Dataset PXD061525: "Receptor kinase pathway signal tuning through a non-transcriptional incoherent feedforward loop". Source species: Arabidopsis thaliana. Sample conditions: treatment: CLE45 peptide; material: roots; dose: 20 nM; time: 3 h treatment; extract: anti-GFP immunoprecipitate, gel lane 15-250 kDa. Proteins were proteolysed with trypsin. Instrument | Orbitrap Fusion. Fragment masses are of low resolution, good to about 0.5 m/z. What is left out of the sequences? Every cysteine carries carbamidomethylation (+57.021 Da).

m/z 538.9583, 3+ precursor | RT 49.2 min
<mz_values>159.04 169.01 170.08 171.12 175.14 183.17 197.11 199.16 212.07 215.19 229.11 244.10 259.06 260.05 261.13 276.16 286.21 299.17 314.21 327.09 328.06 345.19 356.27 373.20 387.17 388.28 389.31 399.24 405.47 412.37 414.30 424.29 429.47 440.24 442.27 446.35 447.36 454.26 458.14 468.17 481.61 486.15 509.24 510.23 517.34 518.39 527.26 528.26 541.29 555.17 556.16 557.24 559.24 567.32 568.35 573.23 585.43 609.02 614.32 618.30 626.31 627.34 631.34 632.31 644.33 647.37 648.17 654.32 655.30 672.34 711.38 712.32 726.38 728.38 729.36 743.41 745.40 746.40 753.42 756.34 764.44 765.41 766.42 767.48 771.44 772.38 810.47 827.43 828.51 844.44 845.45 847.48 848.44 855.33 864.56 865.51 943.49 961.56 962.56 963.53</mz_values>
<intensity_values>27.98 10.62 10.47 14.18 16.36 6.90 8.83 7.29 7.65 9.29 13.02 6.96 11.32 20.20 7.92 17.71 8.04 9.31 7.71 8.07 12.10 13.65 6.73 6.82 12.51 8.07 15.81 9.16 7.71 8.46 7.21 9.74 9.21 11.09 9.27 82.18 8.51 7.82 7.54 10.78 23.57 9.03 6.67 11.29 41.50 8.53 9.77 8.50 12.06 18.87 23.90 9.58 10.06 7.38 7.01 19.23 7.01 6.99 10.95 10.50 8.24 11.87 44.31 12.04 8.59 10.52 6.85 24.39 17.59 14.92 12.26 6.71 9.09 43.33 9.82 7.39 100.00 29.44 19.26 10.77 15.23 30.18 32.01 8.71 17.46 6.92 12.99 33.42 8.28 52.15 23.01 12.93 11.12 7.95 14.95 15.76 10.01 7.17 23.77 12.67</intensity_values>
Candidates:
1. WGTIDVVVNNAGITR: 0.99
Modified residues: none
Elemental formula: C71H115N21O22
Precursor mass error: +0.3 ppm
Bonds covered: 13 of 14
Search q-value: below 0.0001
Observed mass: 1613.853 Da
Peak annotations: y1 175.14 | y2 276.16 | y3 389.31 | y4 446.35 | y5 517.34 | y6 631.34 | y7 745.40 | y7^2+ 373.20 | y8 844.44 | y9 943.49 | b2 244.10 | b3 345.19 | b4 458.14 | b5 573.23 | b6 672.34 | b7 771.44 | b11^2+ 585.43 | y7-NH3 728.38 | b4-H2O 440.24 | b6-H2O 654.32 | b7-H2O 753.42 | a6 644.33 | y4 M+1 447.36 | y5 M+1 518.39 | y6 M+1 632.31 | y7-NH3 M+1 729.36 | y7 M+1 746.40 | b7 M+1 772.38 | y8 M+1 845.45